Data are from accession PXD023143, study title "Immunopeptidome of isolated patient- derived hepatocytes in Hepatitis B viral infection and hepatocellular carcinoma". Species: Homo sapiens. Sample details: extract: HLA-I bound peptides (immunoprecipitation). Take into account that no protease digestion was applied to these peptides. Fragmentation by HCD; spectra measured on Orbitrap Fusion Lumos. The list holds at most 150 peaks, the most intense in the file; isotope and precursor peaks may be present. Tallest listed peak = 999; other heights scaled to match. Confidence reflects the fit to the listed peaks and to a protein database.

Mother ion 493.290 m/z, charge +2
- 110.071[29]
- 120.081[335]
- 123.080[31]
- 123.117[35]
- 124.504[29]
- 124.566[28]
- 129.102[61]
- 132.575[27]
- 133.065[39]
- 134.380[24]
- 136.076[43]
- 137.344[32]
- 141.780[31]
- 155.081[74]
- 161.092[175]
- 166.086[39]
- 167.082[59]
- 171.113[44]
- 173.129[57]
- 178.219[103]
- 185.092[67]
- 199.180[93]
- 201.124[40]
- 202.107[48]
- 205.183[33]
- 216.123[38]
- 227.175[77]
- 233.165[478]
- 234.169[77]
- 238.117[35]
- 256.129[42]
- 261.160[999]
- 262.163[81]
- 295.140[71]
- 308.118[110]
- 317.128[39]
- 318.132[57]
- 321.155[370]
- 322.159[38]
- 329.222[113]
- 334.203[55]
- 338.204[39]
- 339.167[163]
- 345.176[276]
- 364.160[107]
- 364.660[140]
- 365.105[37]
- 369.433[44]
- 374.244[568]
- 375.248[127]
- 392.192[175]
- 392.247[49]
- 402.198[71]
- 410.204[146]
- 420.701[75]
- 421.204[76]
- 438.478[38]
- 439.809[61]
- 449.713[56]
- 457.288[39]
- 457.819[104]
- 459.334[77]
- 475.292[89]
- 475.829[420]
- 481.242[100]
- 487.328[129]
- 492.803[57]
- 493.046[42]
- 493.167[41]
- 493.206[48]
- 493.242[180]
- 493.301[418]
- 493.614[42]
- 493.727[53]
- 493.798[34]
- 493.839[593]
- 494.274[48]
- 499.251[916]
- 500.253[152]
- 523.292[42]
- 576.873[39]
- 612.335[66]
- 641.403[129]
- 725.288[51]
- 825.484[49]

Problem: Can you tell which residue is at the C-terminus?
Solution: A = alanine.

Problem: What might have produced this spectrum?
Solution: FLLLPGPSAA, high

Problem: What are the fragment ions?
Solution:
120.081 → imm. F
155.081 → internal PG
161.092 → y2
167.082 → internal PS-18
185.092 → internal PS
199.180 → internal LL-28
227.175 → internal LL
233.165 → a2
234.169 → a2 iso1
238.117 → internal PSA-18
256.129 → internal PSA
261.160 → b2
262.163 → b2 iso1
339.167 → internal PGPS
345.176 → y4
374.244 → b3
375.248 → b3 iso1
402.198 → y5
410.204 → internal PGPSA
459.334 → a4
481.242 → y6-18
487.328 → b4
499.251 → y6
500.253 → y6 iso1
612.335 → y7
641.403 → b6
825.484 → b8

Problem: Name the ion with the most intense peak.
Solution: The peak at m/z 261.160 is the ion b2, which here means the first 2 residues (FL), charge 1+.

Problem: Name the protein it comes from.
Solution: Peptidyl-prolyl cis-trans isomerase B (PPIB, P23284), residues 24 to 33.

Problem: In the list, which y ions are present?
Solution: y2, y4, y5, y6 and y7.

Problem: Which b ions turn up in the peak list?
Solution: b2, b3, b4, b6 and b8.